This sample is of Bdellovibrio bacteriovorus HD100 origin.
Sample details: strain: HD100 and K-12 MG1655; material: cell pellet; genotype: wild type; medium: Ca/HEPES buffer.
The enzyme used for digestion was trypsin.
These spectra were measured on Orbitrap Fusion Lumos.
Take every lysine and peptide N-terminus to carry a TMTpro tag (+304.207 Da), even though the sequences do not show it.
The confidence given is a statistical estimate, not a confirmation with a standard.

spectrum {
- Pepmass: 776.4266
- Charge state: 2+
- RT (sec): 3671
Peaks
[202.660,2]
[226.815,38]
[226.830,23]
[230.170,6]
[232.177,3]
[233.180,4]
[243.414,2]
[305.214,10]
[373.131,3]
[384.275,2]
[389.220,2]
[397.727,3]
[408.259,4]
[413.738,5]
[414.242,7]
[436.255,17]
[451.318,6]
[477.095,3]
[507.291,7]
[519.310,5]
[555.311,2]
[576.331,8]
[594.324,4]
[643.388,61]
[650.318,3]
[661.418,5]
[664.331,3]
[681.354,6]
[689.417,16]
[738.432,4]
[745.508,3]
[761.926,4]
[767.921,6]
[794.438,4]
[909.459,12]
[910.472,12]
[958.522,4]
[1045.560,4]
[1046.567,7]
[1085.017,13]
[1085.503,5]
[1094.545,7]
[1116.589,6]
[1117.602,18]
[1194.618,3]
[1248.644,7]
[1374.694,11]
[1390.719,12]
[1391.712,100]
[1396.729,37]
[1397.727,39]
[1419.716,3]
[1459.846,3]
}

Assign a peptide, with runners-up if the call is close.
1. MASSLDGQVALR 0.99

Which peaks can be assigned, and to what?
305.214,intact tag
408.259,a1
436.255,b1
507.291,b2
594.324,b3
643.388,y6
681.354,b4
794.438,b5
909.459,b6
958.522,y9
1045.560,y10
1094.545,b8
1116.589,y11

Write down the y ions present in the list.
y6, y9, y10 and y11.

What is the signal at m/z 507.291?
The signal at m/z 507.291 corresponds to b2, namely the first 2 residues (MA), charge 1+.

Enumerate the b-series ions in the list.
b1, b2, b3, b4, b5, b6 and b8.